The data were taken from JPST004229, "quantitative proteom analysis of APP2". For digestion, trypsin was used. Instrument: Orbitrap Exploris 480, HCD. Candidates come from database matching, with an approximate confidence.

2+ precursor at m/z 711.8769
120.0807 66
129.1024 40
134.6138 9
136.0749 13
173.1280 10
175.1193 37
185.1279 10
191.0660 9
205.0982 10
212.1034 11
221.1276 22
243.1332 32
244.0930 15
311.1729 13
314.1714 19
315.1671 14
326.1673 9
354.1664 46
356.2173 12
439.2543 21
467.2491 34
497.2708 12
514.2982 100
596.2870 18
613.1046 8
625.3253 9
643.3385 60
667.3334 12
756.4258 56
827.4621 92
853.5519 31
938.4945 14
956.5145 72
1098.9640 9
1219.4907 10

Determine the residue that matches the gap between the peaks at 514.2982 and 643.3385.
A residue mass of 129.0426, that of glutamate (E), matches the observed gap of 129.0403.

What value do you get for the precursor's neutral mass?
That works out to 1421.739 Da: (m/z − 1.00728) × 2.

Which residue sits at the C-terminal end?
Arginine, symbol R.

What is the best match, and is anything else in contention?
[Gln->pyro-Glu]-QELLEAIEPLER
Probability: 99%

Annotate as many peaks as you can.
514.30 y4, 827.46 y7, 956.51 y8, 643.34 y5, 756.43 y6, 354.17 b3, 175.12 y1, 467.25 b4, 243.13 internal EL, 439.25 a4, 314.17 internal LEA, 596.29 b5, 938.49 y8-18, 356.22 internal ELL, 497.27 y4-17, 667.33 b6, 185.13 internal AI, 625.33 y5-18, 326.17 a3

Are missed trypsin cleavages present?
No.